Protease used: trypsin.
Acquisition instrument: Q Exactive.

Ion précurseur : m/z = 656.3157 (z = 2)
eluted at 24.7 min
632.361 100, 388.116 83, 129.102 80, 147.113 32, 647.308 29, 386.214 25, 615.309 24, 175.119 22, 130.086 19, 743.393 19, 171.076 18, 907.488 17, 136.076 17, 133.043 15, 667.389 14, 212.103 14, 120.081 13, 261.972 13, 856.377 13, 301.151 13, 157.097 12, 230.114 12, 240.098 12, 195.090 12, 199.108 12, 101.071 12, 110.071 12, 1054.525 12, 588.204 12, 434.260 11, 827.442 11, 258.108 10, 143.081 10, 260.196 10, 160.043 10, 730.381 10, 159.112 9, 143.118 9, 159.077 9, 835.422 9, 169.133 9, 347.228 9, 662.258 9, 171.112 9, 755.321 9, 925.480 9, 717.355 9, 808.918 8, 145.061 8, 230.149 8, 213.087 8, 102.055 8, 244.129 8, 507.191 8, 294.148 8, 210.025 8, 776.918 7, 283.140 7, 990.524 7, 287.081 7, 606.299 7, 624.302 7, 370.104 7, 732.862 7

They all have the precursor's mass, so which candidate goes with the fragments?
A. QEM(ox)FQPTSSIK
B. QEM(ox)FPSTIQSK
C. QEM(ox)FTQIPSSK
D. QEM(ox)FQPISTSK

Selected: A, QEM(ox)FQPTSSIK.

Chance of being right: 99%
Matched peaks: 101.071 (a1); 102.055 (imm. E); 120.081 (imm. F); 129.102 (y1-H2O); 130.086 (y1-NH3); 147.113 (y1); 171.112 (internal PT-CO); 199.108 (internal PT); 230.114 (a2); 240.098 (b2-H2O); 258.108 (b2); 260.196 (y2); 347.228 (y3); 388.116 (b3-NH3); 434.260 (y4); 632.361 (y6); 647.308 (parent-H2O^2); 662.258 (b5-H2O); 743.393 (y7-NH3); 907.488 (y8); 990.524 (y9-CH4SO); 1054.525 (y9)